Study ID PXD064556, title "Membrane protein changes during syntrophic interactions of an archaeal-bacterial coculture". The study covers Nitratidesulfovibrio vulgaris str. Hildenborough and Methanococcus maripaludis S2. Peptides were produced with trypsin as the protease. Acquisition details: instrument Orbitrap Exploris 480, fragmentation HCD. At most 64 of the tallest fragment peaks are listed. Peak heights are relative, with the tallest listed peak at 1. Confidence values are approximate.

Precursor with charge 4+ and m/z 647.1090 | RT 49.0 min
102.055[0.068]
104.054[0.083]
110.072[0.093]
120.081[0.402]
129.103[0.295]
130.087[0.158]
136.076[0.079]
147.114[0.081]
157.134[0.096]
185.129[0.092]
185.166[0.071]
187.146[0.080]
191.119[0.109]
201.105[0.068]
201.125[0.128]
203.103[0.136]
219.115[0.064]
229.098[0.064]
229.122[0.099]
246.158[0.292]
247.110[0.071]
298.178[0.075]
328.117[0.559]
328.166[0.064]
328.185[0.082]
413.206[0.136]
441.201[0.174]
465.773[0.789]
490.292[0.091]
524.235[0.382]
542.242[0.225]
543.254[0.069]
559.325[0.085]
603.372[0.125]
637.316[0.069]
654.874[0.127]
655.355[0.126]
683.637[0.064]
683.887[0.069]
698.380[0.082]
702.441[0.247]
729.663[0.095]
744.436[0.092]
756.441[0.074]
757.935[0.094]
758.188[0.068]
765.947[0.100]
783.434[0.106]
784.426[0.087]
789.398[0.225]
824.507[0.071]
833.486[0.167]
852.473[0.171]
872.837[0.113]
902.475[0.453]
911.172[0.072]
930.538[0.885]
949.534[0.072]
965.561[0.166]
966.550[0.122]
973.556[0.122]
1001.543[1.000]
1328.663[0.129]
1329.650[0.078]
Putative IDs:
  AFIERGDLVPDDITIPMVLETLK: secure
Mods: none; Elemental formula: C117H193N27O36S; Calculated monoisotopic mass: 2584.3822 Da; Backbone bonds with an ion: 11 of 22; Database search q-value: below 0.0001; Species: Nitratidesulfovibrio vulgaris; Precursor neutral mass: 2584.407 Da
Annotated peaks:
- imm E, 102.055
- imm M, 104.054
- imm F, 120.081
- y1-18, 129.103
- y1-17, 130.087
- y1, 147.114
- a2, 191.119
- b2-18, 201.105
- b2, 219.115
- int(PDD), 328.117
- int(PDDI), 441.201
- y8(2+), 465.773
- y4, 490.292
- y5, 603.372
- y6, 702.441
- y14-17(2+), 784.426
- b7, 789.398
- y7, 833.486
- b8, 902.475
- y8, 930.538
- a9, 973.556
- b9, 1001.543
- b12, 1328.663